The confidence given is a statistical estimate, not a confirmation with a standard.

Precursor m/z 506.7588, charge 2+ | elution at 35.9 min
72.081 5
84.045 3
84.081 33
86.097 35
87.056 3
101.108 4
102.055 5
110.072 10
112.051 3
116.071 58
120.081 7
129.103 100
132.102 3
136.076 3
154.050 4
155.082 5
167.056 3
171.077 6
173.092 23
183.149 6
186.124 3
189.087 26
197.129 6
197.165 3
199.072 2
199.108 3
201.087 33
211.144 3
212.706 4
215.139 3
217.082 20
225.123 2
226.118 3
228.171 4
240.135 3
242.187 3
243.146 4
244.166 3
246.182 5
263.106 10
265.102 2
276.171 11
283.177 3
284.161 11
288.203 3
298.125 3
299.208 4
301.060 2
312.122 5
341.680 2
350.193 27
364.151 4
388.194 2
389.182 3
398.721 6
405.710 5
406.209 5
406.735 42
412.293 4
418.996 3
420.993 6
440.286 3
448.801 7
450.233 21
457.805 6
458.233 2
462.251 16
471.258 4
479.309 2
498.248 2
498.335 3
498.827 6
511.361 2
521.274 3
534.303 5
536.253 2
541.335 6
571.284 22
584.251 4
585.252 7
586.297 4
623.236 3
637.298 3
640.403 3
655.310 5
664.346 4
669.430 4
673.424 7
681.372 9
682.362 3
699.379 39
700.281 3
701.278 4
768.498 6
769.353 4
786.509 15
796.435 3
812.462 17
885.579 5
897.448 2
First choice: SEFKYNKP, probability 98%
PTMs: none
Formula: C47H69N11O14
Error: +0.5 ppm
Bonds covered: 6 of 7
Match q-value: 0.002
Protein: Ubiquitin-conjugating enzyme E2 T (UBE2T, Q9NPD8)
Residues the ladder does not order: S1-E2
Matched peaks:
- y(1), 116.07
- immonium K-17, 84.08
- a(2), 189.09
- b(2), 217.08
- immonium F, 120.08
- y(6)(2+), 398.72
- immonium E, 102.06
- b(5), 655.31
- b(6), 769.35
- immonium K, 101.11
- b(3), 364.15
- immonium Y, 136.08
- b(5)-18, 637.30
- y(4), 521.27
- immonium N, 87.06
- y(2), 244.17
- y(6), 796.44
- immonium E-18, 84.05
- prec-17(2+), 498.25
- b(2)-18, 199.07
- b(7), 897.45
Apparently also in the isolation window: KVLGKIEKV (2+), giving b(2) 228.17, y(2) 246.18, y(6) 673.42, b(7) 768.50, y(7) 786.51, y(8) 885.58

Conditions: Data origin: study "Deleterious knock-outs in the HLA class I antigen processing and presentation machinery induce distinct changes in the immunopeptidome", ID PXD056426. The sample analysed here came from Homo sapiens. Sample conditions: strain: HAP1; material: cultured cells; extract: HLA class I immunopeptides (W6/32 immunoprecipitation). Keep in mind that nobody digested this sample with a protease before measuring it. MS2 spectra: HCD, acquired on Q Exactive HF.